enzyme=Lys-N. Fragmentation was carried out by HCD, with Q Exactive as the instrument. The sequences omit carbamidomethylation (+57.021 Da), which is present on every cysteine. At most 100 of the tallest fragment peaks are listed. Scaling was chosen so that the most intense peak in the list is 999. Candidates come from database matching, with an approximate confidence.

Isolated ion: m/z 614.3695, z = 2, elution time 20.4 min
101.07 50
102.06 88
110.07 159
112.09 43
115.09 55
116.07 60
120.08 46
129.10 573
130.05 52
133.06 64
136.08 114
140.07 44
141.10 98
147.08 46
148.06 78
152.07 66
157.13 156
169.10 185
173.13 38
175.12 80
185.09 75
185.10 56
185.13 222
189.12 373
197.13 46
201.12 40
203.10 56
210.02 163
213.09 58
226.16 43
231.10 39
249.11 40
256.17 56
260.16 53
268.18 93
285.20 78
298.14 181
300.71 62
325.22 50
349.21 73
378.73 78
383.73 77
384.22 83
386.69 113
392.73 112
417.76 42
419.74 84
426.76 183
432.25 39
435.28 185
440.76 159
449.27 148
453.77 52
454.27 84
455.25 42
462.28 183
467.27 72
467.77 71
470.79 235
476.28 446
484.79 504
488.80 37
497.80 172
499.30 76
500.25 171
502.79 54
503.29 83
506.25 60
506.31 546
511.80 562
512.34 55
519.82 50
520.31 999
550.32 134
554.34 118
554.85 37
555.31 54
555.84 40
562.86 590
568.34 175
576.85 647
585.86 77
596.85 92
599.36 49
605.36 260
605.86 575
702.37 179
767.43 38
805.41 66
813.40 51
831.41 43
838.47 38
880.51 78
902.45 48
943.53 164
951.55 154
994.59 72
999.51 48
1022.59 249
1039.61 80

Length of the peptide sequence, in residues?
Length: 12 residues.

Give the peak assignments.
189.12 [y2], 260.16 [y3], 943.53 [y10], 550.32 [y11²⁺], 285.20 [b2], 512.34 [b4], 349.21 [b6²⁺], 392.73 [b7²⁺], 449.27 [b8²⁺], 484.79 [b9²⁺], 1039.61 [b10], 520.31 [b10²⁺], 576.85 [b11²⁺], 268.18 [b2-NH3], 767.43 [b7-NH3], 383.73 [b7-H2O²⁺], 384.22 [b7-NH3²⁺], 880.51 [b8-NH3], 440.76 [b8-NH3²⁺], 951.55 [b9-NH3], 476.28 [b9-NH3²⁺], 1022.59 [b10-NH3], 511.80 [b10-NH3²⁺], 568.34 [b11-NH3²⁺], 605.36 [prec-H2O²⁺], 605.86 [prec-NH3²⁺], 157.13 [internal LA-CO], 173.13 [internal SL-CO], 185.13 [internal LA], 201.12 [internal SL], 256.17 [internal LAA], 112.09 [imm(R-NH3)]

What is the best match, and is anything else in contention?
1. KRARANSLAALG [firm]

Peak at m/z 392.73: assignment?
m/z 392.73 is labelled b7²⁺, which refers to the first 7 residues (KRARANS), charge 2+.

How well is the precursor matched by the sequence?
The calculated value is m/z 614.3677, and the resulting error is +3.0 ppm.

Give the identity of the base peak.
The peak at m/z 520.31 is the ion b10²⁺, which here means the first 10 residues (KRARANSLAA), charge 2+.